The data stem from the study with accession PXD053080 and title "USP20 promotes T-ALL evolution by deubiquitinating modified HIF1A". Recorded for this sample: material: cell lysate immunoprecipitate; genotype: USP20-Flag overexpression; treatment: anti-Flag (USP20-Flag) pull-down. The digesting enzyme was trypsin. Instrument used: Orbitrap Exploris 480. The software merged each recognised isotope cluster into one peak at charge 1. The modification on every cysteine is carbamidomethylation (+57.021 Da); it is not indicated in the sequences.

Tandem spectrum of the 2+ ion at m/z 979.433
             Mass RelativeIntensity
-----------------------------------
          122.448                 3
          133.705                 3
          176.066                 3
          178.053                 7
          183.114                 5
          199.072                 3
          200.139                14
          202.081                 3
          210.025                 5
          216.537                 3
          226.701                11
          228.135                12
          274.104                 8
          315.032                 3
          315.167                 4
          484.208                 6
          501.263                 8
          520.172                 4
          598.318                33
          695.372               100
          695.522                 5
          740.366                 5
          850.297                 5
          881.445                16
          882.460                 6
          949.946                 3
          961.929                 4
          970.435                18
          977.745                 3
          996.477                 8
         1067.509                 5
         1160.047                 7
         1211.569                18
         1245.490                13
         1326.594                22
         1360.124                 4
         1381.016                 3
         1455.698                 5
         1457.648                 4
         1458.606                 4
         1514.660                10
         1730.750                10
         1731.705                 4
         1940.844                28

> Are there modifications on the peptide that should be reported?
No, there is none to report.

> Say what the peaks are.
501.26 y4+, 598.32 y5+ +P, 695.37 y6+ +P, 881.45 y7+ +W, 996.48 y8+ +D, 1067.51 y9+ +A, 1211.57 y11+ +GS, 1326.59 y12+ +D, 1457.65 y13+ +M, 1514.66 y14+ +G, 1730.75 y16+ +SE, 228.14 b2+ +QV, 315.17 b3+ +S, 484.21 b5-NH3+, 1245.49 b12-H2O+, 200.14 a2+, 970.44 parent-H2O++, 274.10 internal SEG

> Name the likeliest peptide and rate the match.
QVSEGMDGSADWPPPQEK, 99%

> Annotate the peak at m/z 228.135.
mz=228.135; ion=b2+; description=the first 2 residues (QV), charge 1+

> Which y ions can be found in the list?
y4, y5, y6, y7, y8, y9, y11, y12, y13, y14 and y16.

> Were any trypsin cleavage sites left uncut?
None present.

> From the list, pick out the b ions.
b2 and b3.